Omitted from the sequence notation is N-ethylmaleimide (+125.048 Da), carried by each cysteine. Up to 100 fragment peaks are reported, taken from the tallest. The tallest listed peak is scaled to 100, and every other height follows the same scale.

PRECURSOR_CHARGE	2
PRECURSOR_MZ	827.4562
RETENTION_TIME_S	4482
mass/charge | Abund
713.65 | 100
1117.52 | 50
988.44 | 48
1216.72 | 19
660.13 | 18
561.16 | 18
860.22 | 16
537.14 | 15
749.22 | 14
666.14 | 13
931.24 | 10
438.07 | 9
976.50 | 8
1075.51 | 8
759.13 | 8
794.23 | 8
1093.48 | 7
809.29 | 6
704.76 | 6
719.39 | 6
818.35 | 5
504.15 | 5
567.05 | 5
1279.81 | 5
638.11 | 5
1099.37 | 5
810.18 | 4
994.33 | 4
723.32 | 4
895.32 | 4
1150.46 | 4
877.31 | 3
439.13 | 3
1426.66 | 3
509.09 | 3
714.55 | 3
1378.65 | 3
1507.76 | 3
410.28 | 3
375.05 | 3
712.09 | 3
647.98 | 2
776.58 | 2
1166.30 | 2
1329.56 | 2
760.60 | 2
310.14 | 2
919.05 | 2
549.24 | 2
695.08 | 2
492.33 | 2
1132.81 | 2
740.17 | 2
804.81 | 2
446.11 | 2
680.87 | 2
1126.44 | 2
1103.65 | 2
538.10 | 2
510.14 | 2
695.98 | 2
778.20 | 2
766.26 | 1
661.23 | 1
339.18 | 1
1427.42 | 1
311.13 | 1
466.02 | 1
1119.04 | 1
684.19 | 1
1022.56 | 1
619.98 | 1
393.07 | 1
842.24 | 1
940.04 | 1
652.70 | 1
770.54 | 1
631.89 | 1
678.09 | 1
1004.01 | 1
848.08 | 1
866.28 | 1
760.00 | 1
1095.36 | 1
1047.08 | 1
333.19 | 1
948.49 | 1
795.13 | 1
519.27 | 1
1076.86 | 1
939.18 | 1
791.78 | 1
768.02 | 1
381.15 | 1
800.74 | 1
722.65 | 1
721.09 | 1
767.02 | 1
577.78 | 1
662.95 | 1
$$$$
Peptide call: VGAPLVEGATVVGEVEK
Confidence: confident, 99%
Modified residues: none
Theoretical neutral mass: 1652.8985 Da
Bonds covered: 15 of 16
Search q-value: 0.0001
Observed mass: 1652.898 Da
Labelled peaks:
ion	m/z
y3	375.05
a5	410.28
b5	438.07
b5 iso1	439.13
y4	504.15
a6	509.09
b6	537.14
b6 iso1	538.10
y5	561.16
a7	638.11
b7-18	647.98
y6	660.13
y6 iso1	661.23
b7	666.14
y14(2+)	713.65
b8	723.32
y15(2+)	749.22
y7	759.13
y7 iso1	760.00
b9	794.23
b9 iso1	795.13
prec-18(2+)	818.35
y8	860.22
b10-18	877.31
b10	895.32
y9	931.24
b11-18	976.50
y10	988.44
b11	994.33
b12-18	1075.51
b12	1093.48
y11-18	1099.37
y11	1117.52
b13	1150.46
y12	1216.72
y13	1329.56
b15	1378.65
y14	1426.66
b16	1507.76

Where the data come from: Digest: trypsin. Fragmentation by CID; spectra measured on Orbitrap Fusion Lumos. Fragment m/z values are accurate only to about 0.5.